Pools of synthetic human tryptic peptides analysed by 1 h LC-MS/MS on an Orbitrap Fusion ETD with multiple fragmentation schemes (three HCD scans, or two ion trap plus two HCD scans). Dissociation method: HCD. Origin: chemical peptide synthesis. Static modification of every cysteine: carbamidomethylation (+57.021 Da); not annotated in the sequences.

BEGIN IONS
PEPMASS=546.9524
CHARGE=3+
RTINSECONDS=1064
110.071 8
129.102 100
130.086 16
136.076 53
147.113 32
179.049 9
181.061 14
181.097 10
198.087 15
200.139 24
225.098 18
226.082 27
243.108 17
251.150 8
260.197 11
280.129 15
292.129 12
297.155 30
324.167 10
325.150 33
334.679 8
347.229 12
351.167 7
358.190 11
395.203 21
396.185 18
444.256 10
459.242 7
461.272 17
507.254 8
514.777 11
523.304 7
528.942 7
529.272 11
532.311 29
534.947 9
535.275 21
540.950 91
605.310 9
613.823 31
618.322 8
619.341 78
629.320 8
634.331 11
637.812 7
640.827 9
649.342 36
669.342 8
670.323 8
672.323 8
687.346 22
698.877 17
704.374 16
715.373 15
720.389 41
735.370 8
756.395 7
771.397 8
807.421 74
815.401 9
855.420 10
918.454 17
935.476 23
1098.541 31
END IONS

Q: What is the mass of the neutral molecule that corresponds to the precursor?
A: Multiplying (m/z − 1.00728) by 3 gives a neutral mass of 1637.835 Da.

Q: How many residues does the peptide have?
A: 15 amino acid residues.

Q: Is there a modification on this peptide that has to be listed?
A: No.

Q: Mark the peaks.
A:
147.11: y(1)
260.20: y(2)
347.23: y(3)
461.27: y(4)
532.31: y(5)
619.34: y(6)
720.39: y(7)
807.42: y(8)
935.48: y(9)
1098.54: y(10)
613.82: y(11)²⁺
649.34: y(12)²⁺
698.88: y(13)²⁺
243.11: b(2)
704.37: b(6)
129.10: y(1)-H2O
130.09: y(1)-NH3
918.45: y(9)-NH3
459.24: y(9)-H2O²⁺
605.31: y(11)-NH3²⁺
640.83: y(12)-NH3²⁺
225.10: b(2)-H2O
226.08: b(2)-NH3
324.17: b(3)-H2O
325.15: b(3)-NH3
395.20: b(4)-H2O
396.19: b(4)-NH3
523.30: b(5)-H2O
687.35: b(6)-NH3
815.40: b(7)-NH3
637.81: b(12)-H2O²⁺
540.95: precursor-H2O³⁺
200.14: int AK
292.13: int YQ
507.25: int KYQS
136.08: Y immonium

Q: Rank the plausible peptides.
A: QNVAKYQSTSANSLK, 0.99

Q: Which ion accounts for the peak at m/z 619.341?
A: It is y(6) at m/z 619.341: the last 6 residues (SANSLK), charge 1+.

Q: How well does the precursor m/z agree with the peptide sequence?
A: The calculated m/z comes out at 546.9530, for an error of -1.2 ppm.

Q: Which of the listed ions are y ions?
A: y1, y2, y3, y4, y5, y6, y7, y8, y9, y10, y11, y12 and y13.